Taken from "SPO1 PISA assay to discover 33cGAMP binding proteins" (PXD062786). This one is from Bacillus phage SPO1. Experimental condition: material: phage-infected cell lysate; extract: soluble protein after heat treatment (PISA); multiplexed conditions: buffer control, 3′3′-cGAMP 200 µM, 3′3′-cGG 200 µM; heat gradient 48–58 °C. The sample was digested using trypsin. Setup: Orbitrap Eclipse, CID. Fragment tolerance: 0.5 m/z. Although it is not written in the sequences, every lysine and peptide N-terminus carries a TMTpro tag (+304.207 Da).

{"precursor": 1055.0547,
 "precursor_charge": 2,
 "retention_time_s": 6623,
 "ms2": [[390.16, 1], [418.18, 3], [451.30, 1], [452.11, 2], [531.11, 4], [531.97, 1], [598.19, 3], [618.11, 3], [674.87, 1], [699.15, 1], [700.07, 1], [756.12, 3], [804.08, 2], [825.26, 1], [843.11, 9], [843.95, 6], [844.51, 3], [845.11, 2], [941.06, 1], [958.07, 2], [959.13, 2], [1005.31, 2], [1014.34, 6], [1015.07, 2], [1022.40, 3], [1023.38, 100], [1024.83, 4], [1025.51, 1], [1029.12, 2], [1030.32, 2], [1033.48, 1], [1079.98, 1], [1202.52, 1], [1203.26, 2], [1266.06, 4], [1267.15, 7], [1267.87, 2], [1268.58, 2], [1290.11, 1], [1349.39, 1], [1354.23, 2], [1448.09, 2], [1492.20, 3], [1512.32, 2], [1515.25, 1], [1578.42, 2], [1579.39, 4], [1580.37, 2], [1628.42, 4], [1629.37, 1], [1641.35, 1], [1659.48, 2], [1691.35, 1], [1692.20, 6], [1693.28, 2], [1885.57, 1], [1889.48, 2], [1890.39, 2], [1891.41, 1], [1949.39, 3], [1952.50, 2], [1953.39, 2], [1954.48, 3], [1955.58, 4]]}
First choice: IISGEM[Oxidation]EADSGTFK (confidence 90%)
Chemical formula: C79[13C]14H151N17[15N]4O31S
Calculated monoisotopic mass: 2108.0957 Da
Error: -0.4 ppm
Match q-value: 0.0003
Peak assignments: 418.18 -> b1; 531.11 -> b2; 531.97 -> b2 13C; 598.19 -> y2; 618.11 -> b3; 756.12 -> y4; 843.11 -> y5; 843.95 -> y5 13C